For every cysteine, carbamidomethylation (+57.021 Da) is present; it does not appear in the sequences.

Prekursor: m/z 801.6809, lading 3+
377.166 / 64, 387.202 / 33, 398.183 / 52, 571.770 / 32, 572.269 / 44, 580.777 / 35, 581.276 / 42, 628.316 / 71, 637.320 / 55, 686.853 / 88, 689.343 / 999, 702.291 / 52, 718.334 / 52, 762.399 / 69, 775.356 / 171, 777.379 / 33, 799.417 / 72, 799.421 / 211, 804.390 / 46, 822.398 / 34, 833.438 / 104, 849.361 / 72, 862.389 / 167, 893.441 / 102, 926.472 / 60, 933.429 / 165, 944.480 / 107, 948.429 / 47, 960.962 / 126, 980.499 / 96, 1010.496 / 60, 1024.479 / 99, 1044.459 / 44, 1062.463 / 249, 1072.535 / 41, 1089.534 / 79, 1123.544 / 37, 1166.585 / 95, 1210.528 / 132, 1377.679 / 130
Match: KEEADEFVDFMEASGNNLDDK (confidence 99%)
PTMs: none
Elemental formula: C101H151N25O41S
Theoretical neutral mass: 2402.0220 Da
Bond coverage: 10 of 20
Measured neutral mass: 2402.021 Da
Peak assignments:
y3 +DDK 377.17
y6 +NNL 718.33
y7 +G 775.36
y8 +S 862.39
y9 +A 933.43
y10 +E 1062.46
b6 702.29
b7 +F 849.36
b8 +V 948.43
b10 +DF 1210.53
y10-H2O 1044.46

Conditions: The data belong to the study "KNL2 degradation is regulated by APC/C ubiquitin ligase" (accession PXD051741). The sample derives from Arabidopsis thaliana. Conditions of this sample: extract: IgG bead affinity purification, in-gel tryptic digest. Protease: trypsin. Data were collected on maXis.